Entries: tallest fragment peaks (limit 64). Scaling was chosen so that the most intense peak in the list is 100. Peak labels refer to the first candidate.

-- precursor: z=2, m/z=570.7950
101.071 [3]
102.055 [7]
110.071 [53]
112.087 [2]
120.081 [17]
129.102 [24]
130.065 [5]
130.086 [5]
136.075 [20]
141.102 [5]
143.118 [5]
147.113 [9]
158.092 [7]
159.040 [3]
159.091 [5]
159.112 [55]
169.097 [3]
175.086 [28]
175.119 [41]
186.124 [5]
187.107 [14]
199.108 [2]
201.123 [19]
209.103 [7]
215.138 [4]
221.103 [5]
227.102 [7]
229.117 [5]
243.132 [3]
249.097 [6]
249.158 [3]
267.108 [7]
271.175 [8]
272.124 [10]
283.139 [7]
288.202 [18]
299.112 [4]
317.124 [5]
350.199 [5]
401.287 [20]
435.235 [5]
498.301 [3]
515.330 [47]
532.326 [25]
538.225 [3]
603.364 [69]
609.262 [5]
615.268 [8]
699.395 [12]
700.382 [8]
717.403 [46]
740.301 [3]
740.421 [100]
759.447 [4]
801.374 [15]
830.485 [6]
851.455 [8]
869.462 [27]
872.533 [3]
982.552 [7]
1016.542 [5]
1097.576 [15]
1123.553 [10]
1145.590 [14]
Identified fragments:
y1+: 175.119
y2+: 288.202
y3+: 401.287
y4+: 532.326
y5+: 603.364
y6+: 740.421
y7+: 869.462
y7++: 435.235
y8+: 982.552
b1+: 159.040
b2+: 272.124
b4+: 538.225
b5+: 609.262
b6+: 740.301
y1-NH3+: 158.092
y2-NH3+: 271.175
y7-H2O+: 851.455
int. HA: 209.103
int. LE-CO: 215.138
int. LE: 243.132
int. EH-H2O: 249.097
int. EH: 267.108
Imm-E: 102.055
Imm-H: 110.071
Imm-R-NH3: 112.087
Match: [Carbamyl]-DLEHAMLLR
Estimated confidence: probable
Elemental formula: C48H81N15O15S
Matched intensity: 49%
Cleavages seen: 8 of 8
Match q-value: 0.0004
From protein: Serine/threonine-protein kinase TAO1 (TAOK1, Q7L7X3)
Position in protein: 646-654
Organism: Homo sapiens
Measured neutral mass: 1139.575 Da
Residues whose order the peaks leave open: none

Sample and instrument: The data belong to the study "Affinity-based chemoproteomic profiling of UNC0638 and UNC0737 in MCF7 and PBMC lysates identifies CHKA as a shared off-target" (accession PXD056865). Origin (species): Homo sapiens. The sample: strain: peripheral blood mononuclear cells; material: whole cell lysate; extract: affinity pull-down on immobilised UNC0965 (biotinylated UNC0638). Proteins were digested with trypsin. MS instrument: Q Exactive. The peak lists were processed by MaxQuant, which moves fragments of known charge to their 1+ m/z.